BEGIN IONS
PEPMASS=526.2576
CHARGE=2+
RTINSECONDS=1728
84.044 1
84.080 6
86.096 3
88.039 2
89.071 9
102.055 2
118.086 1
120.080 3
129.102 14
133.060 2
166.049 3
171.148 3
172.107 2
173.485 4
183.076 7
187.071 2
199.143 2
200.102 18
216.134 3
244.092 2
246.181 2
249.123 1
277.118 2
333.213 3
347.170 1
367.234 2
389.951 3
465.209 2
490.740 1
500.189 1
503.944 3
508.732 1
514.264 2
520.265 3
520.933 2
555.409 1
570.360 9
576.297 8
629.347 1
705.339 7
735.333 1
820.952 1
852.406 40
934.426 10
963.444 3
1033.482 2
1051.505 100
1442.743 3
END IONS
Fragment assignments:
mz,ion
118.086,y1 +V
246.181,y2 +K
333.213,y3 +S
576.297,y6 +GGE
705.339,y7 +E
852.406,y8 +F
490.740,y9++ +Q
200.102,b2 +AQ
347.170,b3 +F
934.426,b9
963.444,y9-NH3
183.076,b2-NH3
172.107,a2
1051.505,precursor
244.092,int EGG
84.044,E-H2O immonium
84.080,K-NH3 immonium
102.055,E immonium
120.080,F immonium
Leading candidate: AQFEGGESKV 99%
Formula: C45H70N12O17; Calculated monoisotopic mass: 1050.4982 Da; Error: +2.3 ppm; Share of listed intensity explained: 72%; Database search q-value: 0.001; From protein: Transformation/transcription domain-associated protein (TRRAP, Q9Y4A5); Location: 3826-3835; Protein's organism: Homo sapiens

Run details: The sample comes from Homo sapiens. The study characterises the HLA class I immunopeptidome of an Ewing sarcoma cell line expressing HLA-A*02:01 to find presented epitopes of the tumour-associated antigen LOXHD1. Cells were analysed before and after interferon gamma exposure, and the eluted peptides were fractionated into pools before LC-MS. Sample conditions: run type: fraction series; strain: SK-N-MC expressing HLA-A*02:01; material: cells; health: Ewing sarcoma; treatment: untreated; extract: HLA class I peptides (bb7.2 immunoprecipitation); fraction: 10. Sample preparation did not include digestion with a protease. Mass spectrometer: Orbitrap Fusion.